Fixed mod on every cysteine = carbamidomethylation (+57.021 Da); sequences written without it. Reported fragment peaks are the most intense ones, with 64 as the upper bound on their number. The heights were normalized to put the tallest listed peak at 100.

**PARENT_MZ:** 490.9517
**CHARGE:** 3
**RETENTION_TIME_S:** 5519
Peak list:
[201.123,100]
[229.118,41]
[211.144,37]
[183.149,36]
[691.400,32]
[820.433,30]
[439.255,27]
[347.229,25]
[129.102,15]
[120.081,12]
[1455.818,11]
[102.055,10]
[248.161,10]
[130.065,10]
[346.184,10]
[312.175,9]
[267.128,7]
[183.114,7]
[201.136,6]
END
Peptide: DILPIVEGSTVVTK (prob. 90%)
Modified residues: none | Formula: C66H115N15O22 | Theoretical neutral mass: 1469.8341 Da | Bond coverage: 6 of 13 | Protein's organism: Bacillus subtilis | Measured neutral mass: 1469.833 Da | Residues the ladder does not order: D1-I2, L3-P4, I5-V6, G8-V11, T13-K14
Fragment annotation: 201.123 (a(2)+); 229.118 (b(2)+); 211.144 (internal LP); 183.149 (internal LP-CO); 691.400 (y(7)+); 820.433 (y(8)+); 439.255 (b(4)+); 347.229 (y(3)+); 129.102 (y(1)-H2O+); 102.055 (imm. E); 248.161 (y(2)+)

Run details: The study's record names Escherichia coli and Bacillus subtilis subsp. subtilis 6051-HGW. Recorded for this sample: strain: ATCC 6051; material: cells; medium: Bacillus minimal medium with glucose; treatment: glucose-2-13C labeling; dose: 0% 13C2 glucose (natural abundance). Protease used: trypsin. Fragmentation was carried out by HCD, with Q Exactive Plus as the instrument.